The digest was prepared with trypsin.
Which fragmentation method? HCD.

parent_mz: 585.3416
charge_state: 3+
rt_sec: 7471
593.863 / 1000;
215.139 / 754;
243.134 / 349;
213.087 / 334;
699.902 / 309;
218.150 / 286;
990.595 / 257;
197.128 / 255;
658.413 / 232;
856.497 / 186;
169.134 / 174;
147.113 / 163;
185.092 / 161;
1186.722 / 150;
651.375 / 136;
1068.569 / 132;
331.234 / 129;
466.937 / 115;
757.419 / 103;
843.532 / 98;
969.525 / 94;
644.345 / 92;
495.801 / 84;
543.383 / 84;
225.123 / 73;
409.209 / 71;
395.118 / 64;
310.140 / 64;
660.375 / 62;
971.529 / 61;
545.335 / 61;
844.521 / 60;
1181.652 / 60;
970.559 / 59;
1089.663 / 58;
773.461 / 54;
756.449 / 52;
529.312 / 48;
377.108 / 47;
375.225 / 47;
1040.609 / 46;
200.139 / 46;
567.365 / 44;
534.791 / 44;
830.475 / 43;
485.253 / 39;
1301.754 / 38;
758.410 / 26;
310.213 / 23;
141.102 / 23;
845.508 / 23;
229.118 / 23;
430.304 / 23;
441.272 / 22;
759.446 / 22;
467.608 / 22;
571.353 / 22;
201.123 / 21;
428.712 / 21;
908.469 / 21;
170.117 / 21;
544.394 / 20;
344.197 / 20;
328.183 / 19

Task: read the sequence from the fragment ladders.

The neutral mass of the precursor (m/z 585.3416, 3+) is 1753.003 Da.

With water plus a proton (19.018) as the starting point, the y ladder from the C-terminus reads:
y1 147.113: +128.095 = K
y2 218.150: +71.037 = A
y3 331.234: +113.084 = L/I
y4 430.304: +99.070 = V
y5 543.383: +113.079 = L/I
y6 658.413: +115.030 = D
y7 843.532: +185.119 = K(+57.02)
y8 990.595: +147.063 = F
y9 1089.663: +99.068 = V
y10 1186.722: +97.059 = P
y11 1301.754: +115.032 = D
The last y ion falls 452.26 short of MH+, which corresponds to an unread stretch

The steps fix {452.26}DPVFK(+57.02)DLVLAK, where a mass stands for residues that they leave open. L = Leu or Ile.

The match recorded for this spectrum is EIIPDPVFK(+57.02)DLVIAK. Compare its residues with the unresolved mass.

Gap 452.26 -> EIIP (452.263)
The peptide's calculated mass is 1753.003 Da.

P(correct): 90%
Matched peaks:
y1	147.113
y2	218.150
y3	331.234
y4	430.304
y5	543.383
y6	658.413
y7	843.532
y8	990.595
y8(2+)	495.801
y9	1089.663
y9(2+)	545.335
y10	1186.722
y10(2+)	593.863
y11	1301.754
y11(2+)	651.375
y12(2+)	699.902
y12(3+)	466.937
y13(2+)	756.449
b2	243.134
y2-H2O	200.139
y2-NH3	201.123
b2-H2O	225.123
a2	215.139
PV-CO internal	169.134
PD-CO internal	185.092
PV internal	197.128
PD internal	213.087
DL internal	229.118
PDP internal	310.140
PVF internal	344.197
PDPV internal	409.209
DLVI internal	441.272
PVFK(+57.02) internal	529.312
PVFK(+57.02)DL internal	757.419